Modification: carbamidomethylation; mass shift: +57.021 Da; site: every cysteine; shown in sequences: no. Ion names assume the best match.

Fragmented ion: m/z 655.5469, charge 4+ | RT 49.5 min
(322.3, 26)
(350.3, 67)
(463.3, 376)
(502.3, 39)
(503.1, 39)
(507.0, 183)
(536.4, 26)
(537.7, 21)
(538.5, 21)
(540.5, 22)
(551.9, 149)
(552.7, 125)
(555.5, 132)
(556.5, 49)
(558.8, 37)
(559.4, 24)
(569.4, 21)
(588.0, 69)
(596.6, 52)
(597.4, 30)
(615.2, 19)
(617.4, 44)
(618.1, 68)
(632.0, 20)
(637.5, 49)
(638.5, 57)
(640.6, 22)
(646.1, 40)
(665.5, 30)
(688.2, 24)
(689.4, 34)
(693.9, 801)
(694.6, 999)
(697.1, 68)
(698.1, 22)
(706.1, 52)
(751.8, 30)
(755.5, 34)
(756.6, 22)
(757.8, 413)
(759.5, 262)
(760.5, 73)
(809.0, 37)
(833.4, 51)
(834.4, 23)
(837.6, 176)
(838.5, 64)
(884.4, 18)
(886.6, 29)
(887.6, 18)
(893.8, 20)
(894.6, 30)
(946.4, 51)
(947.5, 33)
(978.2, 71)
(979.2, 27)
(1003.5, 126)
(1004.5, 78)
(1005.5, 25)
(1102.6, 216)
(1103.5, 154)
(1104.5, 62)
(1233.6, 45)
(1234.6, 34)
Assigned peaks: 693.9: y12++, 463.3: y12+++, 759.5: y13++ +M, 507.0: y13+++, 837.6: y15++ +GV, 978.2: y18++ +PAI, 757.8: y20+++ +WE, 350.3: b2 +YW, 536.4: b3 +W, 665.5: b4 +E, 833.4: b6 +PA, 946.4: b7 +I, 1102.6: b9 +GV, 551.9: b9++, 1233.6: b10 +M, 552.7: y15-H2O+++, 1003.5: y8 or b8, 834.4: b6 isotope, 947.5: b7 isotope, 1103.5: b9 isotope, 1234.6: b10 isotope
Assignment: YWWEPAIGVMPDGNPCHAHPER
Match probability: 99%
PTMs: only the fixed ones | Calculated monoisotopic mass: 2618.1583 Da | Mass error: +0.1 ppm | Share of listed intensity explained: 56% | Bond coverage: 7 of 21 | Protein match: Uncharacterized protein (CHLRE_03g203569v5, A0A2K3DZN6) | Position in protein: 33-54 | Organism: Chlamydomonas reinhardtii | Precursor neutral mass: 2618.158 Da | Order not fixed by the main ion series: Y1-W2, P5-A6, G8-V9, P11-R22

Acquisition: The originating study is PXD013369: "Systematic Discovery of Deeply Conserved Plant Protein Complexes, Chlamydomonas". The analysed material came from Chlamydomonas reinhardtii. Recorded for this sample: run type: fraction series; material: whole cells; fraction: 50. Digestion protease: trypsin. Fragmentation | CID. The fragment scans are low resolution (about ±0.5 m/z).